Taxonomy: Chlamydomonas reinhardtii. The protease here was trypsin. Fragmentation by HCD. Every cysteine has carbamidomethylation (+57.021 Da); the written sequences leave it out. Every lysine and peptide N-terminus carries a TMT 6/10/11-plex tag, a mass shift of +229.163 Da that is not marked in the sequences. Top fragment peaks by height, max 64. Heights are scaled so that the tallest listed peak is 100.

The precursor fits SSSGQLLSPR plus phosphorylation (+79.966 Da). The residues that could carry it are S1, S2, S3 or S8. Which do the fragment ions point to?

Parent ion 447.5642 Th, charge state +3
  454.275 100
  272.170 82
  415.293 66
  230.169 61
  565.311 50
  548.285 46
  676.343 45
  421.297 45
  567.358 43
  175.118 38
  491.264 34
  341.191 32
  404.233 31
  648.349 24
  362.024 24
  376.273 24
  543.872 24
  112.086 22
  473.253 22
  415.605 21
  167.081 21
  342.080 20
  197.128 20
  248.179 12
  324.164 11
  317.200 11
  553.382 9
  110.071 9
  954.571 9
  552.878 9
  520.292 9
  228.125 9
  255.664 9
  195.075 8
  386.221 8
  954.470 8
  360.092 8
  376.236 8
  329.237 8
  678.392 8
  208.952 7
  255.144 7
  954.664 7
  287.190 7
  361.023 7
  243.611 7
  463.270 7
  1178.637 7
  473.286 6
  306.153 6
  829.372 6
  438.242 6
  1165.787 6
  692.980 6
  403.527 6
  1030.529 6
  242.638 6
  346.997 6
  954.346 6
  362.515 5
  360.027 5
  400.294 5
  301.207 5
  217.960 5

Site = S8; peptide = SSSGQLLS[Phospho]PR. Looking at b3 at 491.264, b4 at 548.285 and b5 at 676.343, the match is with S8, not with S3. The signal assigned to b3 at 491.264, b4 at 548.285 and b5 at 676.343 is compatible with S8 and not with S2. With the modification on S8 there is a fit to b3 at 491.264, b4 at 548.285 and b5 at 676.343; with it on S1 there is not.

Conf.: secure
Fragment annotation:
112.09,imm R-NH3
175.12,y1
230.17,whole tag
255.14,y2-NH3
272.17,y2
317.20,b1
324.16,y5-H2O++
341.19,y3-H3PO4
376.24,a2
386.22,b2-H2O
404.23,b2
454.28,y4-H3PO4
463.27,a3
473.25,b3-H2O
491.26,b3
520.29,a4
548.29,b4
567.36,y5-H3PO4
648.35,a5
676.34,b5